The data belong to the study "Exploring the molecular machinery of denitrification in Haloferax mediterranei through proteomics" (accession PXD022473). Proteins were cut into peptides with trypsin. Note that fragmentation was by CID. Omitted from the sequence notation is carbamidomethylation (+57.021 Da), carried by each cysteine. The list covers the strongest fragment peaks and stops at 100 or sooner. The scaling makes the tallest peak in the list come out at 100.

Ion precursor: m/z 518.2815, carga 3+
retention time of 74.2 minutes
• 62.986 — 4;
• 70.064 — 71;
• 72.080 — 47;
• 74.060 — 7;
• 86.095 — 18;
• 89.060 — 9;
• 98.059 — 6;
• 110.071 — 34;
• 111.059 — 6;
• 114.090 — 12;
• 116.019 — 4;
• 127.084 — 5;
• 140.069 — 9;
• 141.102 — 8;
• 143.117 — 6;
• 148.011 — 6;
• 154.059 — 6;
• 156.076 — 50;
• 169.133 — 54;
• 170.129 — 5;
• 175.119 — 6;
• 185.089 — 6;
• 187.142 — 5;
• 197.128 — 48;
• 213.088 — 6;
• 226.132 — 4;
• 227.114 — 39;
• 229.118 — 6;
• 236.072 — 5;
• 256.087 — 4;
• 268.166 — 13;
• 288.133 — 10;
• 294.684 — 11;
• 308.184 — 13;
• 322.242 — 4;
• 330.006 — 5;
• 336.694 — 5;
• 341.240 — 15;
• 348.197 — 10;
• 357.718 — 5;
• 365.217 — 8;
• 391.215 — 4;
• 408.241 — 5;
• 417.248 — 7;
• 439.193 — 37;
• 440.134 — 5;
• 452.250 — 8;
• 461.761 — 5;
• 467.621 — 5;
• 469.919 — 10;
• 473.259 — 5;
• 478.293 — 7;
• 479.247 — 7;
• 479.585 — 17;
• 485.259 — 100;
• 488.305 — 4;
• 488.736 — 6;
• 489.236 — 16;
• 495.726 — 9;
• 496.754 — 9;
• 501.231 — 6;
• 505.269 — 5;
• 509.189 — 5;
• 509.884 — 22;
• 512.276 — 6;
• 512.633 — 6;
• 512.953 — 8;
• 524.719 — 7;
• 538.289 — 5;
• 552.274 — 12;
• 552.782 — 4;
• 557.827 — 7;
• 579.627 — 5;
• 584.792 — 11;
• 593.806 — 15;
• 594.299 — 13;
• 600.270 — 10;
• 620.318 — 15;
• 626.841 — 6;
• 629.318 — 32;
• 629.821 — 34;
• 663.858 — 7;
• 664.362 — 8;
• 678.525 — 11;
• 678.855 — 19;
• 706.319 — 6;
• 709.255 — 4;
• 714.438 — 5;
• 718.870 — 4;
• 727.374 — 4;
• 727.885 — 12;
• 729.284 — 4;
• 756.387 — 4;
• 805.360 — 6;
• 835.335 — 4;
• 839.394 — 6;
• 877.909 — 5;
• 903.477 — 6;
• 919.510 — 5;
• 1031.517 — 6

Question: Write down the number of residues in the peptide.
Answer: The peptide is 14 residues long.

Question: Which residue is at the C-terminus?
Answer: The residue is histidine (H).

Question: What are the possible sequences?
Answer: VPVAPLHTWLPDAH
How sure: firm, 99%
Other possibilities: -

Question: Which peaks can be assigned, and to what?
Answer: 156.076 y1, 227.114 y2, 439.193 y4, 552.274 y5, 839.394 y7, 488.736 y8++, 593.806 y10++, 629.318 y11++, 678.855 y12++, 727.374 y13++, 485.259 y13+++, 197.128 b2, 714.438 b7, 357.718 b7++, 408.241 b8++, 557.827 b10++, 663.858 b12++, 584.792 y10-H2O++, 620.318 y11-H2O++, 169.133 a2, 512.276 parent-H2O+++, 213.088 int. PD, 268.166 int. PVA, 288.133 int. TW, 365.217 int. PVAP, 70.064 imm P, 72.080 imm V, 74.060 imm T, 86.095 imm L/I, 110.071 imm H, 629.821 y11++ M+1, 664.362 b12++ M+1